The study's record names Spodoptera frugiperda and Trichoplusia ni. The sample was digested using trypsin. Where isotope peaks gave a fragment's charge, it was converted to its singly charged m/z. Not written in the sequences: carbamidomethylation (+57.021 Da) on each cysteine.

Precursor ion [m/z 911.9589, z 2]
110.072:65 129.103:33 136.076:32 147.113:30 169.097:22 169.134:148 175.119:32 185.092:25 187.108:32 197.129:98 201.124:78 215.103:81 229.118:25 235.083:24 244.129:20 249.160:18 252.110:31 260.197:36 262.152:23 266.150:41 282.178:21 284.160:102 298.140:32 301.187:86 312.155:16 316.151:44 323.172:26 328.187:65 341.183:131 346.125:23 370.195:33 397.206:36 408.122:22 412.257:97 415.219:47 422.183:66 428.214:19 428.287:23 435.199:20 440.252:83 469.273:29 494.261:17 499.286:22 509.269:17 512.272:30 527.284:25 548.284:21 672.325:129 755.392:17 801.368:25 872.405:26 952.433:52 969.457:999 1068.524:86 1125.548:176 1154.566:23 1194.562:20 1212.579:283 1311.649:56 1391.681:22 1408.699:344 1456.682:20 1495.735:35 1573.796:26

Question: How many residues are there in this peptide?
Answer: 17 residues.

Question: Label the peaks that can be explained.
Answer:
ion	m/z
y1 +R	175.119
y2 +S	262.152
y3 +C	422.183
y5 +HI	672.325
y6 +E	801.368
y7 +A	872.405
y8 +P	969.457
y9 +V	1068.524
y10 +G	1125.548
y11 +S	1212.579
y12 +V	1311.649
y13 +P	1408.699
y14 +S	1495.735
b2 +VD	215.103
b3 +L	328.187
b4 +S	415.219
b5 +P	512.272
b8 +VSG	755.392
y8-17	952.433
y11-18	1194.562
y13-17	1391.681
b4-18	397.206
b5-18	494.261
a2	187.108
internal PA	169.097
internal PV-28	169.134
internal SP	185.092
internal PV	197.129
internal LS	201.124
internal DL	229.118
internal VSG	244.129
internal SPV-18	266.150
internal SPV	284.160
internal PAE	298.140
internal DLS	316.151
internal PVSG	341.183
internal PAEH	435.199
internal PVSGV	440.252
internal PAEHI	548.284
immonium H	110.072

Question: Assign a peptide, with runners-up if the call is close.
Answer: VDLSPVSGVPAEHICSR (0.99)

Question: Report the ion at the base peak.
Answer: The signal at m/z 969.457 corresponds to y8, namely the last 8 residues (PAEHICSR), charge 1+.

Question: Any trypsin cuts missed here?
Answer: No missed cleavages.

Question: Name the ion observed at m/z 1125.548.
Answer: m/z 1125.548: y10, the last 10 residues (GVPAEHICSR), charge 1+.